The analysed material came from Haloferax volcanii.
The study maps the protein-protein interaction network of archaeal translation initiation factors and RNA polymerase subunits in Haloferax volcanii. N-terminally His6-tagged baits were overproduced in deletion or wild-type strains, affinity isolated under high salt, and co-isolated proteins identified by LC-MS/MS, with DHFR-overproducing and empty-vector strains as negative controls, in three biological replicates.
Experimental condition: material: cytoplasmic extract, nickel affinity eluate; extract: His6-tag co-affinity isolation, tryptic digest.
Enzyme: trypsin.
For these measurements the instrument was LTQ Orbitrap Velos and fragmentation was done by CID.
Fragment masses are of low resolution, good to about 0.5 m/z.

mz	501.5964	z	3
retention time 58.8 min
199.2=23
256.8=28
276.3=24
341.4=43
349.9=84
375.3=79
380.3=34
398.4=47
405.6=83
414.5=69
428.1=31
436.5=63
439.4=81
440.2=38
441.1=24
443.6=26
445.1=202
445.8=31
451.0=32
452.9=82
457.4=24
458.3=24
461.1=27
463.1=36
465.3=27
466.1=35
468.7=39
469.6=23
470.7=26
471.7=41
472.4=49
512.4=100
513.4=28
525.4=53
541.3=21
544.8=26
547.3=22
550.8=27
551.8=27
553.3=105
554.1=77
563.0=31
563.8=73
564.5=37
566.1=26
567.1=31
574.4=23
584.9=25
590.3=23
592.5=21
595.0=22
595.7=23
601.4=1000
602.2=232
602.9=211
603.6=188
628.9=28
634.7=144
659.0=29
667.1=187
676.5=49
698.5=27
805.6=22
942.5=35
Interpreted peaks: 276.3 -> y2 | 349.9 -> y5++ | 375.3 -> y3 | 398.4 -> b4 | 405.6 -> y6-H2O++ or y6-NH3++ | 414.5 -> y6++ | 445.1 -> y10+++ | 512.4 -> y4 | 513.4 -> y4 iso1 | 553.3 -> y8++ | 602.9 -> y9++ | 667.1 -> y10++ | 676.5 -> b6 | 698.5 -> y5 | 805.6 -> b7 | 942.5 -> y7
Putative peptide: GIKVYDEWHVTR
Reliability: 99%
Modifications: none | Elemental formula: C69H103N19O19 | Theoretical neutral mass: 1501.7678 Da | Precursor error: -0.3 ppm | Share of listed intensity explained: 30% | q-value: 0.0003 | Stretches of unproven order: G1-I2, T11-R12